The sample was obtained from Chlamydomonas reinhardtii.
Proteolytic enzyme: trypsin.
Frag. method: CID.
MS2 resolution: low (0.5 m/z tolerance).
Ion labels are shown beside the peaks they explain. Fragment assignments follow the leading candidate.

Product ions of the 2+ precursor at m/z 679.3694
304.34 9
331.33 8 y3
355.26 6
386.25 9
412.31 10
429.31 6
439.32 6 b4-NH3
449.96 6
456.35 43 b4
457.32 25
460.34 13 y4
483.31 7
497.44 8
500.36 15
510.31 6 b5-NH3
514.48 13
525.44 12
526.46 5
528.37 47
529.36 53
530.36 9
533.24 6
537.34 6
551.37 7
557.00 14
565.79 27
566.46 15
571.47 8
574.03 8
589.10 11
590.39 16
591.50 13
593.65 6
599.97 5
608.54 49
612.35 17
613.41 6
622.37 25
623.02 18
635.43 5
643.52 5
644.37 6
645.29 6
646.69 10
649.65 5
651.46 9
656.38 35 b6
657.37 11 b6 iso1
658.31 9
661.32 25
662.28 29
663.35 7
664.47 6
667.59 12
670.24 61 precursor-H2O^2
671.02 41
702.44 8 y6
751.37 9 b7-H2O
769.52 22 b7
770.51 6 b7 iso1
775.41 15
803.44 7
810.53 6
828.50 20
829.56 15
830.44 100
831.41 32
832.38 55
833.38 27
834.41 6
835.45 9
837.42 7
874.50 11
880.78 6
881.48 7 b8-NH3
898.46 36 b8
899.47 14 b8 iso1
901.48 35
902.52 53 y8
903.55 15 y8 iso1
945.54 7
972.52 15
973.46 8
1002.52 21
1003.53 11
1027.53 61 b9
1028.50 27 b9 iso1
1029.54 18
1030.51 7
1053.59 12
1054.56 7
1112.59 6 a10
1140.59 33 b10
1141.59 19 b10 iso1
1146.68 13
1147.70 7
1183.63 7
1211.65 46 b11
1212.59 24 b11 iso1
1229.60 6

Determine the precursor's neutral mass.
1356.724 Da = 2 × (m/z − 1.00728).

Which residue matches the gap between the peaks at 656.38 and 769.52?
That is a gap of 113.14, so it matches leucine or isoleucine (L/I) (residue mass 113.08).

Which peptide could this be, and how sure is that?
RLADAELEELAK
Reliability: 99%

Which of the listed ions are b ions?
b4, b6, b7, b8, b9, b10 and b11.